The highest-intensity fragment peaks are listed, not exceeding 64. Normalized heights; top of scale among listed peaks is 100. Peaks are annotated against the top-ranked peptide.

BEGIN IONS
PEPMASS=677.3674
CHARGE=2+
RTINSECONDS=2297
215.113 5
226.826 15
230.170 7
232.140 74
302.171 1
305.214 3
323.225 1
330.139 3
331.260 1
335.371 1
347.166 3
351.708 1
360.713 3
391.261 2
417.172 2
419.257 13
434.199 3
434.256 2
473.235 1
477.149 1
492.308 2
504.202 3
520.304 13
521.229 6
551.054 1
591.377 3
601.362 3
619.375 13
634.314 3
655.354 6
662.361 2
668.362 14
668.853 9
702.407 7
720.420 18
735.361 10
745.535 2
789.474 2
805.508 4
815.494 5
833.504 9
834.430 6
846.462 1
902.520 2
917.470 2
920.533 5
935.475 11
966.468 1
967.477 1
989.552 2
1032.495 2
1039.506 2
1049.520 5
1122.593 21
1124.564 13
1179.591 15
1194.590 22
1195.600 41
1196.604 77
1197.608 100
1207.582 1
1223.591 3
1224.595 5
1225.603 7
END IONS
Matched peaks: y2 232.140, y3 347.166, y4 434.199, y5 521.229, y6 634.314, y7 735.361, y8 834.430, y9 935.475, b1 419.257, b2 520.304, b3 619.375, b4 720.420, b5 833.504, b6 920.533, b8 1122.593, y2-NH3 215.113, y3-NH3 330.139, y4-NH3 417.172, y5-NH3 504.202, y9-H2O 917.470, b3-H2O 601.362, b4-H2O 702.407, b5-H2O 815.494, b6-H2O 902.520, b7-H2O 989.552, a1 391.261, a2 492.308, a3 591.377, a5 805.508, parent-H2O++ 668.362, parent-NH3++ 668.853, int TVT 302.171, tag ion 305.214
Proposed peptide: (+304.21)-NTVTISSDGR
ID confidence: 0.99
Mass error: -1.3 ppm
Explained intensity: 45%
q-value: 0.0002
Protein match: Membrane-bound lytic murein transglycosylase D (mltD, Q6MNV5)
Position in protein: 399-408
Species: Bdellovibrio bacteriovorus
Neutral mass: 1352.720 Da

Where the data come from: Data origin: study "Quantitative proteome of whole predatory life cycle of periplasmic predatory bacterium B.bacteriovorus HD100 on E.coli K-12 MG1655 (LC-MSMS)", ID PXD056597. The sample material stems from Bdellovibrio bacteriovorus HD100. Recorded for this sample: strain: HD100 and K-12 MG1655; material: cell pellet; genotype: wild type; medium: Ca/HEPES buffer. Proteolysis: trypsin. Instrument | Orbitrap Fusion Lumos.